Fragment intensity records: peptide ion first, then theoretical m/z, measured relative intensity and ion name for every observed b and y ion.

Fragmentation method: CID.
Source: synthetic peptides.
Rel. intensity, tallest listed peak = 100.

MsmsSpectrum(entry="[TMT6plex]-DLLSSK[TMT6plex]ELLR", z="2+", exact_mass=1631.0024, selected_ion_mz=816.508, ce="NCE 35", peak_list={
    288.203: (1, "y(2)"),
    345.197: (17, "b(1)"),
    401.287: (10, "y(3)"),
    458.281: (12, "b(2)"),
    530.330: (4, "y(4)"),
    531.329: (5, "y(7)²⁺"),
    551.847: (1, "b(6)²⁺"),
    571.365: (12, "b(3)"),
    587.871: (4, "y(8)²⁺"),
    616.369: (8, "b(7)²⁺"),
    644.414: (100, "y(9)²⁺"),
    658.397: (7, "b(4)"),
    672.911: (11, "b(8)²⁺"),
    729.453: (24, "b(9)²⁺"),
    745.429: (3, "b(5)"),
    887.588: (5, "y(5)"),
    974.620: (7, "y(6)"),
    1061.652: (19, "y(7)"),
    1102.687: (6, "b(6)"),
    1174.736: (12, "y(8)"),
    1231.730: (11, "b(7)"),
    1287.820: (15, "y(9)"),
    1344.814: (4, "b(8)"),
    1457.898: (17, "b(9)")
})

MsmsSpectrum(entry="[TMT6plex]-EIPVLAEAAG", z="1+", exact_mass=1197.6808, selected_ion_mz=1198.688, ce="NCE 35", peak_list={
    359.213: (11, "b(1)"),
    472.297: (33, "b(2)"),
    569.350: (7, "b(3)"),
    668.418: (29, "b(4)"),
    727.398: (9, "y(8)"),
    781.502: (46, "b(5)"),
    840.483: (3, "y(9)"),
    852.539: (46, "b(6)"),
    981.582: (73, "b(7)"),
    1052.619: (92, "b(8)"),
    1123.656: (100, "b(9)")
})

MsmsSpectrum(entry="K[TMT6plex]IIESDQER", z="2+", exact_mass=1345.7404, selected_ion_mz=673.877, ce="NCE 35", peak_list={
    304.162: (2, "y(2)"),
    432.220: (84, "y(3)"),
    458.271: (1, "b(6)²⁺"),
    471.349: (17, "b(2)"),
    495.249: (1, "y(8)²⁺"),
    522.300: (2, "b(7)²⁺"),
    547.247: (3, "y(4)"),
    584.433: (18, "b(3)"),
    586.822: (6, "b(8)²⁺"),
    634.279: (38, "y(5)"),
    713.476: (38, "b(4)"),
    763.322: (5, "y(6)"),
    800.508: (6, "b(5)"),
    876.406: (9, "y(7)"),
    915.535: (100, "b(6)"),
    989.490: (1, "y(8)"),
    1043.593: (7, "b(7)"),
    1172.636: (25, "b(8)")
})

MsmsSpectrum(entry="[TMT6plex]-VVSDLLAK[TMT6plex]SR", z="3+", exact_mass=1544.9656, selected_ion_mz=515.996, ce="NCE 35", peak_list={
    175.119: (2, "y(1)"),
    329.239: (6, "b(1)"),
    345.727: (2, "y(4)²⁺"),
    402.269: (3, "y(5)²⁺"),
    428.307: (4, "b(2)"),
    458.811: (100, "y(6)²⁺"),
    559.840: (4, "y(8)²⁺"),
    609.374: (15, "y(9)²⁺"),
    619.409: (1, "y(3)"),
    630.366: (69, "b(4)"),
    642.918: (11, "b(8)²⁺"),
    686.434: (10, "b(9)²⁺"),
    690.446: (3, "y(4)"),
    743.450: (10, "b(5)"),
    803.530: (1, "y(5)"),
    856.534: (2, "b(6)")
})

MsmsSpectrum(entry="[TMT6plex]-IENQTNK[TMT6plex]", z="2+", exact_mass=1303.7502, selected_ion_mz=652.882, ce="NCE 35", peak_list={
    343.254: (59, "b(1)"),
    376.276: (46, "y(1)"),
    472.297: (72, "b(2)"),
    490.319: (43, "y(2)"),
    586.340: (41, "b(3)"),
    591.366: (59, "y(3)"),
    714.398: (48, "b(4)"),
    719.425: (31, "y(4)"),
    815.446: (20, "b(5)"),
    833.468: (76, "y(5)"),
    929.489: (37, "b(6)"),
    962.510: (100, "y(6)")
})

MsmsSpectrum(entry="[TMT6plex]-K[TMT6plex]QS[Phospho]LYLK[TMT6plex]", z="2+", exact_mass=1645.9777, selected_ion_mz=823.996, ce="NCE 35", peak_list={
    376.276: (60, "y(1)"),
    489.360: (19, "y(2)"),
    530.786: (3, "y(6)²⁺"),
    579.820: (4, "b(5)²⁺"),
    587.428: (26, "b(1)"),
    636.362: (11, "b(6)²⁺"),
    652.423: (15, "y(3)"),
    715.487: (13, "b(2)"),
    765.507: (100, "y(4)"),
    932.506: (5, "y(5)"),
    995.569: (2, "b(4)"),
    1060.564: (6, "y(6)"),
    1158.632: (11, "b(5)"),
    1271.717: (19, "b(6)")
})

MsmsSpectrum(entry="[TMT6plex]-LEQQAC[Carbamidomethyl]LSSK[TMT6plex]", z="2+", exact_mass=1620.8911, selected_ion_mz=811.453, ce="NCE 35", peak_list={
    343.254: (43, "b(1)"),
    376.276: (31, "y(1)"),
    463.308: (43, "y(2)"),
    472.297: (92, "b(2)"),
    550.340: (100, "y(3)"),
    600.355: (59, "b(3)"),
    663.424: (46, "y(4)"),
    728.414: (87, "b(4)"),
    799.451: (60, "b(5)"),
    823.455: (74, "y(5)"),
    894.492: (97, "y(6)"),
    959.482: (43, "b(6)"),
    1022.550: (50, "y(7)"),
    1072.566: (50, "b(7)"),
    1150.609: (83, "y(8)"),
    1159.598: (32, "b(8)"),
    1246.630: (6, "b(9)"),
    1279.651: (68, "y(9)")
})